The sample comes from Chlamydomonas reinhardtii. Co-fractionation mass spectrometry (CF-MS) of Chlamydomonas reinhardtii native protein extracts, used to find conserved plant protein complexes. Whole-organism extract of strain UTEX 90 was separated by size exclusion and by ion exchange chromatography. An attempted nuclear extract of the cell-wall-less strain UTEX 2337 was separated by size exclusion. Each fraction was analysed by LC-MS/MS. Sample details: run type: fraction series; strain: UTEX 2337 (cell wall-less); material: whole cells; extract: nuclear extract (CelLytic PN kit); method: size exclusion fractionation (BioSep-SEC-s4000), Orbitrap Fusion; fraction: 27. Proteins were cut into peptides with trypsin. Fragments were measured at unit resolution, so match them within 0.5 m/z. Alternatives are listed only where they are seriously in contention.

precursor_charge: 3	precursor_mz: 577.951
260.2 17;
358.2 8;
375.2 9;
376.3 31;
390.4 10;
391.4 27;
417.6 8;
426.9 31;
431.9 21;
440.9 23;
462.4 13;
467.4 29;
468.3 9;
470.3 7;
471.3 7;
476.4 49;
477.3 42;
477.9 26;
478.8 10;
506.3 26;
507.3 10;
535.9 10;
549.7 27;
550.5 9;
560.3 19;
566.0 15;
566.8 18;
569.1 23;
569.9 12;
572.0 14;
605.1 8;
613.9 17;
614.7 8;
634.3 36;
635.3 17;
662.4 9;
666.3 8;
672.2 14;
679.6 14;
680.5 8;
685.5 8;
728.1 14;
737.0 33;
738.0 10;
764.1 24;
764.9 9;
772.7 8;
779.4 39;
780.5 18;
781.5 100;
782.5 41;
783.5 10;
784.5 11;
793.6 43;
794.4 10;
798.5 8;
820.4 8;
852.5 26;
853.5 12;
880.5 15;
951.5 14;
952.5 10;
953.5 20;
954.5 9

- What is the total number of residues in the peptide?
  The peptide is 16 residues long.

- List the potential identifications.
  VAGDHDAITAFQMDIK
Est. probability: 99%

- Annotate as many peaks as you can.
  y2 = 260.2, y3 = 375.2, y4 = 506.3, y5 = 634.3, y6 = 781.5, y6++ = 391.4, y7 = 852.5, y7++ = 426.9, y8 = 953.5, b7 = 666.3, b8 = 779.4, b8++ = 390.4, b9 = 880.5, b9++ = 440.9, b10 = 951.5, b10++ = 476.4, b11++ = 549.7, b12++ = 613.9, b13++ = 679.6, b14++ = 737.0, b15++ = 793.6, y3-NH3 = 358.2, b9-H2O++ = 431.9, b15-H2O++ = 784.5, y4 iso1 = 507.3, y5 iso1 = 635.3, b8 iso1 = 780.5, y6 iso1 = 782.5, y7 iso1 = 853.5, b10 iso1 = 952.5, y8 iso1 = 954.5